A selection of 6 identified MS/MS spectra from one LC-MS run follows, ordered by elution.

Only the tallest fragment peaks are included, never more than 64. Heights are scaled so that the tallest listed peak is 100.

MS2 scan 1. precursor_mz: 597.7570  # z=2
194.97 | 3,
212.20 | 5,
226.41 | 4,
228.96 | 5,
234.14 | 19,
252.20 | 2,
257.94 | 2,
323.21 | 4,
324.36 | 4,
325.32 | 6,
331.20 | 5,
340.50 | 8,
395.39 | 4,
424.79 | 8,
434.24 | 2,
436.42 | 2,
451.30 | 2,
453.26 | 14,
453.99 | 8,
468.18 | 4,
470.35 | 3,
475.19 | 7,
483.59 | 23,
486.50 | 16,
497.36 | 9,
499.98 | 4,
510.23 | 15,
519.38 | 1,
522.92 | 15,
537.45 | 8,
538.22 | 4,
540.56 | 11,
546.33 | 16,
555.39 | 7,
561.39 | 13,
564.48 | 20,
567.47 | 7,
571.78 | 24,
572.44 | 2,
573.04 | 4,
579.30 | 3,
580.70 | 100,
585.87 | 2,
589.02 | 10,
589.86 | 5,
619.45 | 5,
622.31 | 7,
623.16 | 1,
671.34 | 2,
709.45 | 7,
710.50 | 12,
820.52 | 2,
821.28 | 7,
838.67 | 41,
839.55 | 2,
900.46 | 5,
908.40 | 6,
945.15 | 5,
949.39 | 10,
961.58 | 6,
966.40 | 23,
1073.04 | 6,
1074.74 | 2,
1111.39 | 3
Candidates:
* NNQESDC[+71.0371]VSK: good
From protein: Glycerol-3-phosphate phosphatase (PGP, A6NDG6) | Protein positions: 291-300 | Taxon: Homo sapiens
Marked peaks:
234.14	y2
622.31	y5
709.45	y6
838.67	y7
966.40	y8
483.59	y8^2
486.50	b4
961.58	b8
820.52	y7-H2O
949.39	y8-NH3
212.20	b2-NH3
468.18	b4-H2O
555.39	b5-H2O
671.34	b6-NH3
589.02	precursor-H2O^2
623.16	y5 iso1
839.55	y7 iso1

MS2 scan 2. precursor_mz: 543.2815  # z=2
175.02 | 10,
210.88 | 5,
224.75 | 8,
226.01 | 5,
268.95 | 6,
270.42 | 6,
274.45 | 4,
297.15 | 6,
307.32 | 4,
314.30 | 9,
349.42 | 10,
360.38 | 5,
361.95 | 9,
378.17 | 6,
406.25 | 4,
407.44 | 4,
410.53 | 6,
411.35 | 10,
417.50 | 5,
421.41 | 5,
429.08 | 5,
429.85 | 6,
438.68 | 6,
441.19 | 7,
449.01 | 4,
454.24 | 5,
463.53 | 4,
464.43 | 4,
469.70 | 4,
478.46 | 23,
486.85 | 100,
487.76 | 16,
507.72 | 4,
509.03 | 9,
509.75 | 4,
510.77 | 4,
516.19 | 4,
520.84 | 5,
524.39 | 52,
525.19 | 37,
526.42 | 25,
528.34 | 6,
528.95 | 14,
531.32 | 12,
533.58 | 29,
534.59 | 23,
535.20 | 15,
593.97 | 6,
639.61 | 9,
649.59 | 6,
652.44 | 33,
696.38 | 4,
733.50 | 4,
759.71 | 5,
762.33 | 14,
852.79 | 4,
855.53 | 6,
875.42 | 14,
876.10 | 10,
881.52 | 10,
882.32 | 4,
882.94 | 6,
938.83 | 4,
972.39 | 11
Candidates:
* IPLNNGAGC[+71.0371]R: good
From protein: Endoplasmic reticulum-Golgi intermediate compartment protein 1 (ERGIC1, Q969X5) | Protein positions: 107-116 | Taxon: Homo sapiens
Marked peaks:
175.02	y1
349.42	y2
406.25	y3
762.33	y7
875.42	y8
972.39	y9
486.85	y9^2

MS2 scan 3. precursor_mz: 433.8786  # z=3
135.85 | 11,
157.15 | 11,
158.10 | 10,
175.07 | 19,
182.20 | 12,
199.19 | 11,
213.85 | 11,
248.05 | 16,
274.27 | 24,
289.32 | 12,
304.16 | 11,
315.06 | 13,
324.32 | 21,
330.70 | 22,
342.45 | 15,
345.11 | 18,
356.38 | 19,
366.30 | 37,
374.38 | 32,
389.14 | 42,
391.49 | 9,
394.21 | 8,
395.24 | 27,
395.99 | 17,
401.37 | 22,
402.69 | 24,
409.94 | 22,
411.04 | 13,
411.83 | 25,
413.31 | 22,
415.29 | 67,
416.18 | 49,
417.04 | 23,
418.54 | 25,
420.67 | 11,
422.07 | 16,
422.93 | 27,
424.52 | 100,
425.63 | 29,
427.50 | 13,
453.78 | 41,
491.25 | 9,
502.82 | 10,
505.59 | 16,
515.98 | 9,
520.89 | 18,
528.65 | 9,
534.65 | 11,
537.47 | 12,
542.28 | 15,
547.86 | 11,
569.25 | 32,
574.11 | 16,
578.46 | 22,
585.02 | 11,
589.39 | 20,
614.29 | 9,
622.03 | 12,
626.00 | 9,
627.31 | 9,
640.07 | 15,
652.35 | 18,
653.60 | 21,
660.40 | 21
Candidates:
* KYPEAAAC[+71.0371]YGR: good
From protein: E3 ubiquitin-protein ligase CHIP (STUB1, Q9UNE7) | Protein positions: 41-51 | Taxon: Homo sapiens
Marked peaks:
175.07	y1
395.24	y3
569.25	y4
356.38	y6^2
389.14	b3
589.39	b5
660.40	b6
330.70	b6^2
366.30	b7^2
157.15	y1-H2O

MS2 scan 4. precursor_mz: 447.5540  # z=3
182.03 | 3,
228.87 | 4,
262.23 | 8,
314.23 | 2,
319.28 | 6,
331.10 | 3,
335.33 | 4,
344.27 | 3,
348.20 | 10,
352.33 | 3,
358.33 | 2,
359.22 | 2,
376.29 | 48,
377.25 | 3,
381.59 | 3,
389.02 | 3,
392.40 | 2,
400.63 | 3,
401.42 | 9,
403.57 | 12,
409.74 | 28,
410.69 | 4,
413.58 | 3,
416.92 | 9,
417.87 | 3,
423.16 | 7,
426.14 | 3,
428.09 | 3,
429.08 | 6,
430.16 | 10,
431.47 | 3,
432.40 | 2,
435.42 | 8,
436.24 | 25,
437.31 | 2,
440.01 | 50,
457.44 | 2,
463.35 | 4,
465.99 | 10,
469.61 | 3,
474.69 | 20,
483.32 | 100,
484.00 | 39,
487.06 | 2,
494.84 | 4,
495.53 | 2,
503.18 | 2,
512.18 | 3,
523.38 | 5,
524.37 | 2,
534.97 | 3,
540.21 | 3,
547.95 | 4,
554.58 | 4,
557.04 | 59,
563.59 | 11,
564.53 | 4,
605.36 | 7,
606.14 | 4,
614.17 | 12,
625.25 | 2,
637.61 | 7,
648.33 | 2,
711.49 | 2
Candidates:
* MDKVC[+71.0371]AVFGGSR: good
From protein: 3-oxoacyl-[acyl-carrier-protein] reductase (CBR4, Q8N4T8) | Protein positions: 1-12 | Taxon: Homo sapiens
Marked peaks:
262.23	y2
319.28	y3
376.29	y4
523.38	y5
484.00	y9^2
648.33	b5
409.74	b7^2
483.32	b8^2
377.25	y4 iso1
524.37	y5 iso1

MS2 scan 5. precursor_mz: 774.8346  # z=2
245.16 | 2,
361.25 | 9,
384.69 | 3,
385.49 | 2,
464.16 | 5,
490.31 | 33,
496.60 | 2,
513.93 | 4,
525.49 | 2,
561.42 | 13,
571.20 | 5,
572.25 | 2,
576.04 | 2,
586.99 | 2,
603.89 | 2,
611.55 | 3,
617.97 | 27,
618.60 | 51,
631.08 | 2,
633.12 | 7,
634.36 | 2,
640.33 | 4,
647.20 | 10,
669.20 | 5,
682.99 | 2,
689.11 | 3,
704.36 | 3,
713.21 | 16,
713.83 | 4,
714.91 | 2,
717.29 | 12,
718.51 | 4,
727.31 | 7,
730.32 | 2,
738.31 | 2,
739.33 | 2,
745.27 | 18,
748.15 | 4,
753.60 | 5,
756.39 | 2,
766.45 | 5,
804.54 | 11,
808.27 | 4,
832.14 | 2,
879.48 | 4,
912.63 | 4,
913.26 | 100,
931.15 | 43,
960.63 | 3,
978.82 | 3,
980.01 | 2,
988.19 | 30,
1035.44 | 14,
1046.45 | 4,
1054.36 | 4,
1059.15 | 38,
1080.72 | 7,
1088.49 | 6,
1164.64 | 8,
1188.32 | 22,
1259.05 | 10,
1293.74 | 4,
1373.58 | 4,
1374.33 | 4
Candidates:
* [+42.0106]-AAAEEGC[+71.0371]SVGAEADR: good
From protein: Peroxisomal biogenesis factor 19 (PEX19, P40855) | Protein positions: 2-16 | Taxon: Homo sapiens
Marked peaks:
361.25	y3
490.31	y4
561.42	y5
618.60	y6
717.29	y7
804.54	y8
1035.44	y10
1164.64	y11
647.20	y12^2
682.99	y13^2
571.20	b6
745.27	b7
832.14	b8
931.15	b9
988.19	b10
1059.15	b11
1188.32	b12
727.31	b7-H2O
913.26	b9-H2O
572.25	b6 iso1

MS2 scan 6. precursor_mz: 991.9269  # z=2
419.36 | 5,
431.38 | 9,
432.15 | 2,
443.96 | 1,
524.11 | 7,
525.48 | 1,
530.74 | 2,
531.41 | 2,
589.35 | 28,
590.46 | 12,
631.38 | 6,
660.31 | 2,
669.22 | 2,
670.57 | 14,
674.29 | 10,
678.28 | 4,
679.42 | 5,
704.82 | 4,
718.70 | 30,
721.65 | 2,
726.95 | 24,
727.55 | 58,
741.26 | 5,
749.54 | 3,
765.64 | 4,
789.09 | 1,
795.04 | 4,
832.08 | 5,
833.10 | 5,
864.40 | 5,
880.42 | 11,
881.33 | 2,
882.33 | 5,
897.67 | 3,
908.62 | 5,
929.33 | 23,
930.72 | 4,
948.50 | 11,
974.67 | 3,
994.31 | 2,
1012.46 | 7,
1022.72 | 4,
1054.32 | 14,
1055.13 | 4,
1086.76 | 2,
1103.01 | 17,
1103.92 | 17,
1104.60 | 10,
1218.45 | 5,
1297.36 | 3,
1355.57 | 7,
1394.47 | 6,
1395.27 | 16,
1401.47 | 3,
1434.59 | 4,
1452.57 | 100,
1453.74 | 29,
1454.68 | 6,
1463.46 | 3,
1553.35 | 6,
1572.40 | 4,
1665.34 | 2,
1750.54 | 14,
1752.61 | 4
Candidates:
* [+42.0106]-MEEVPHDC[+71.0371]PGADSAQAGR: good
From protein: Cytosolic Fe-S cluster assembly factor NUBP1 (NUBP1, P53384) | Protein positions: 1-18 | Taxon: Homo sapiens
Marked peaks:
431.38	y4
589.35	y6
929.33	y10
1218.45	y12
1355.57	y13
678.28	y13^2
1452.57	y14
726.95	y14^2
531.41	b4
880.42	b7
1054.32	b8
1394.47	b12
1434.59	y14-H2O
1463.46	b13-H2O
590.46	y6 iso1
881.33	b7 iso1
1055.13	b8 iso1
1453.74	y14 iso1

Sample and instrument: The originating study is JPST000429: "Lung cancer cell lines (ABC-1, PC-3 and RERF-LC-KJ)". Sample species: Homo sapiens. Sample conditions: strain: RERF-LC-KJ; material: cells; health: lung adenocarcinoma. The enzyme used for digestion was trypsin. Tandem mass spectra were obtained on LTQ Orbitrap by means of CID fragmentation. The fragment scans are low resolution (about ±0.5 m/z).